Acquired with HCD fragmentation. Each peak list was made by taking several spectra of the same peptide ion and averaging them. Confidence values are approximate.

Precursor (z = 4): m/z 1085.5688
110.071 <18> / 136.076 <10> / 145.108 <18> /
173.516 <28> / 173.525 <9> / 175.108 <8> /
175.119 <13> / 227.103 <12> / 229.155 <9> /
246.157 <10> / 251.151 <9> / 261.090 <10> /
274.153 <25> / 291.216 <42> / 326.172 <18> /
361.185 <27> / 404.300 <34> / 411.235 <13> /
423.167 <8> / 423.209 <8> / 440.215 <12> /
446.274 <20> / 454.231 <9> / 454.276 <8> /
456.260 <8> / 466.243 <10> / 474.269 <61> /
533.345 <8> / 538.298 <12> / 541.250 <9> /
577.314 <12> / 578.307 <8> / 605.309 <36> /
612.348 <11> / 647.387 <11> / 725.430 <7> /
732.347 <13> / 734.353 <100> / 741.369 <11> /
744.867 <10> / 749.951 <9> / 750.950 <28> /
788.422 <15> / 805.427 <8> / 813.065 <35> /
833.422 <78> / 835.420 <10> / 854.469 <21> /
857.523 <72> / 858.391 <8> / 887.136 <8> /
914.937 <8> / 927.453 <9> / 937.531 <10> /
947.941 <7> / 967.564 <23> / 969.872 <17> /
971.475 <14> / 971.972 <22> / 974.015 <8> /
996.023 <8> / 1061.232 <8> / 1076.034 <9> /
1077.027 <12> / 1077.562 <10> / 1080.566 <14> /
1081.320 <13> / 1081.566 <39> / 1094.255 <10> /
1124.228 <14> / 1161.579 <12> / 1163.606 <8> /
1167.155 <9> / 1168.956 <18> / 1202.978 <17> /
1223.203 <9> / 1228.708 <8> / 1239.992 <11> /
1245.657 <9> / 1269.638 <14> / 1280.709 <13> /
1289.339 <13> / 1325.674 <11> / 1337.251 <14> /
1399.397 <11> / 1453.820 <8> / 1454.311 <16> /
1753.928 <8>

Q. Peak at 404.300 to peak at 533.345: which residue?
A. Gap of 129.045 observed, consistent with residue mass 129.043 for glutamate (E).

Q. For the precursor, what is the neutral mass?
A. 4338.246 Da; that is (m/z − 1.00728) times 4.

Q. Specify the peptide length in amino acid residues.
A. Length: 32 residues.

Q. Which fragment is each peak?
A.
291.22: y1
404.30: y2
533.35: y3
647.39: y4
857.52: y6
750.95: y10^2
1223.20: y17^2
1280.71: y18^2
1337.25: y19^2
937.53: y20^3
1454.31: y21^2
969.87: y21^3
1061.23: y23^3
1094.26: y24^3
1753.93: y26^2
1245.66: y28^3
1289.34: y29^3
274.15: b1
361.19: b2
474.27: b3
605.31: b4
734.35: b5
833.42: b6
947.94: b15^2
1161.58: b26^3
1269.64: b29^3
456.26: b3-18
246.16: a1
446.27: a3
577.31: a4
805.43: a6
1081.32: precursor-17^4
227.10: int. PE
251.15: int. HI
261.09: int. ME
326.17: int. EVP
440.22: int. PEVN
454.23: int. PINE
110.07: H immonium
145.11: intact tag
1081.57: precursor-17^4 isotope

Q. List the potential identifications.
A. (+144.10)-ESIMEVPEVNC(+57.02)PHIDISK(+144.10)EVEDK(+144.10)EEIPINELK(+144.10)
ID confidence: 0.99
Also possible: none

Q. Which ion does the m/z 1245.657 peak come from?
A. Ion: y28^3. m/z: 1245.657. Corresponds to the last 28 residues (EVPEVNCPHIDISKEVEDKEEIPINELK), charge 3+.

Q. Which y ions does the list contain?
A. y1, y2, y3, y4, y6, y10, y17, y18, y19, y20, y21, y23, y24, y26, y28 and y29.